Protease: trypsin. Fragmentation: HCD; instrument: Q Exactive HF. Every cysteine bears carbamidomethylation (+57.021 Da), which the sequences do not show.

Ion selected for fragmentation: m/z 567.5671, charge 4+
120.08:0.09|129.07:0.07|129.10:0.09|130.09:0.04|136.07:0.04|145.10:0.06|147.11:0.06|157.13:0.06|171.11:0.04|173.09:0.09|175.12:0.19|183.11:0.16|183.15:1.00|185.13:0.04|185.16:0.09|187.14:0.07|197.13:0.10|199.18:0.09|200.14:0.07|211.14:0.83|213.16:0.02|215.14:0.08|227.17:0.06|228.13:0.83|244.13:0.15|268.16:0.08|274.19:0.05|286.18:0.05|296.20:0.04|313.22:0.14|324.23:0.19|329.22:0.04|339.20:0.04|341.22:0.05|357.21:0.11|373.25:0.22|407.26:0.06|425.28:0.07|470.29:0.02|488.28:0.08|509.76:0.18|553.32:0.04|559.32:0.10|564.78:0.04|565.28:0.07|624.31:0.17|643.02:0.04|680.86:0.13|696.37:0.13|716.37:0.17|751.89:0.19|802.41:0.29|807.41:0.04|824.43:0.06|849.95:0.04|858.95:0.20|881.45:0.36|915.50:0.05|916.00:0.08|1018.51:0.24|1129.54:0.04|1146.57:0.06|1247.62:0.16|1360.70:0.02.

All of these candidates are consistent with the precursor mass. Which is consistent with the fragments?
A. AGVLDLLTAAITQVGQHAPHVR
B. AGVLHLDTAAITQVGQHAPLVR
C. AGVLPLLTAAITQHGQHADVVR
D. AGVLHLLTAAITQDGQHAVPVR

Option C: AGVLPLLTAAITQHGQHADVVR. Number of matched b and y ions: 6 for A, 6 for B, 24 for C and 7 for D.

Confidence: 99%
Annotated peaks: 183.15 = internal LP-CO, 228.13 = b3+, 211.14 = internal LP, 881.45 = y8+, 802.41 = y15++, 1018.51 = y9+, 373.25 = y3+, 858.95 = y16++, 751.89 = y14++, 324.23 = internal LPL, 175.12 = y1+, 509.76 = y9++, 716.37 = y13++, 624.31 = y11++, 1247.62 = y11+, 244.13 = internal TAA, 313.22 = a4+, 680.86 = y12++, 696.37 = y6+, 357.21 = internal LTAA, 559.32 = y5+, 197.13 = internal LT-H2O, 199.18 = internal LL-CO, 185.16 = internal VL-CO, 173.09 = internal TA, 215.14 = internal LT, 488.28 = y4+, 268.16 = internal LTA-H2O, 916.00 = y17++ iso1, 200.14 = a3+, 565.28 = y10-NH3++, 425.28 = internal PLLT, 129.07 = b2+, 187.14 = internal LT-CO, 145.10 = internal TA-CO, 824.43 = y7+, 157.13 = internal AI-CO, 1146.57 = y10+, 227.17 = internal LL, 915.50 = y17++, 341.22 = b4+, 286.18 = internal LTA, 274.19 = y2+, 564.78 = y10-H2O++, 807.41 = y7-NH3+, 185.13 = internal AI, 1129.54 = y10-NH3+, 849.95 = y16-H2O++, 643.02 = y18+++, 213.16 = internal VL, 1360.70 = y12+